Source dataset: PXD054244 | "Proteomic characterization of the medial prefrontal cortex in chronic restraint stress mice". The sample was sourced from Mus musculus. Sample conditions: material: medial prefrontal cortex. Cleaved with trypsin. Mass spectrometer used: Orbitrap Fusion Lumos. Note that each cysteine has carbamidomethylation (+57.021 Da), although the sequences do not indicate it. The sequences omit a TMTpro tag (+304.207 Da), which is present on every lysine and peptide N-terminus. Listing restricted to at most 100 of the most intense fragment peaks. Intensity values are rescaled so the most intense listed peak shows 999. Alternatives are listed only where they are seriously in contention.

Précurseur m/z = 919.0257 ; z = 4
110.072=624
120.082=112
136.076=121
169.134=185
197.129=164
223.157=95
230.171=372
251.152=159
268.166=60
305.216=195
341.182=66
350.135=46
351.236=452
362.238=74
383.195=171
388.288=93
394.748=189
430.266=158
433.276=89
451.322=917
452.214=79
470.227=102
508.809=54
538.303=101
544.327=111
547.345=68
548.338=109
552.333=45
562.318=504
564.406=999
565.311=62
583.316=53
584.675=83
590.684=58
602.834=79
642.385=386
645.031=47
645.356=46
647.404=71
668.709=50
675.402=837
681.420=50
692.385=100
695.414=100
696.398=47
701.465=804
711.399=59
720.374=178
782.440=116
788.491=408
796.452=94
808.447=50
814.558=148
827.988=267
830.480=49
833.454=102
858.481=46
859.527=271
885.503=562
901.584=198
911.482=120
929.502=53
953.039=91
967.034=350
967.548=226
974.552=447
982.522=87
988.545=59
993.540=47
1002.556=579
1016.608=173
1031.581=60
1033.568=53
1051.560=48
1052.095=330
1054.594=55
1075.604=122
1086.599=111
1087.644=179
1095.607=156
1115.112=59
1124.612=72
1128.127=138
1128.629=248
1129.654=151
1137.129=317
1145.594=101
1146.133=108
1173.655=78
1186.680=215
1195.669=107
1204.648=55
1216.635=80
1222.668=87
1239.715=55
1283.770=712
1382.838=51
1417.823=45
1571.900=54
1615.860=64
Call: GAEILADTFKDYAVSTVPVADSLHLK, probability 0.99
Formula: C149[13C]21H273N33[15N]6O49
Monoisotopic mass: 3672.0596 Da
Precursor mass error: +3.8 ppm
Matched intensity: 75%
Measured neutral mass: 3672.074 Da
Peak annotations: H immonium at 110.072, F immonium at 120.082, Y immonium at 136.076, internal-VP-CO at 169.134, internal-VP at 197.129, internal-LH-CO at 223.157, internal-LH at 251.152, internal-PVA at 268.166, intact tag at 305.216, internal-DYA at 350.135, y3^2+ at 351.236, b1 at 362.238, internal-PVAD at 383.195, b2 at 433.276, y1 at 451.322, internal-PVADS at 470.227, y6^2+ at 508.809, y7^2+ at 544.327, internal-KD at 548.338, b3 at 562.318, y2 at 564.406, y9^2+ at 642.385, a4 at 647.404, b4 at 675.402, y3 at 701.465, internal-KDY at 711.399, internal-KDYA at 782.440, b5 at 788.491, internal-DTFK at 796.452, y4 at 814.558, b10^2+ at 827.988, b6 at 859.527, b11^2+ at 885.503, y5 at 901.584, b12^2+ at 967.034, b7 at 974.552, b13-H2O^2+ at 993.540, b13^2+ at 1002.556, y6 at 1016.608, b14^2+ at 1052.095, b8 at 1075.604, b15-H2O^2+ at 1086.599, y7 at 1087.644, b15^2+ at 1095.607, b16-H2O^2+ at 1137.129, b16^2+ at 1146.133, b17^2+ at 1195.669, b9-H2O at 1204.648, b9 at 1222.668, y9 at 1283.770, y10 at 1382.838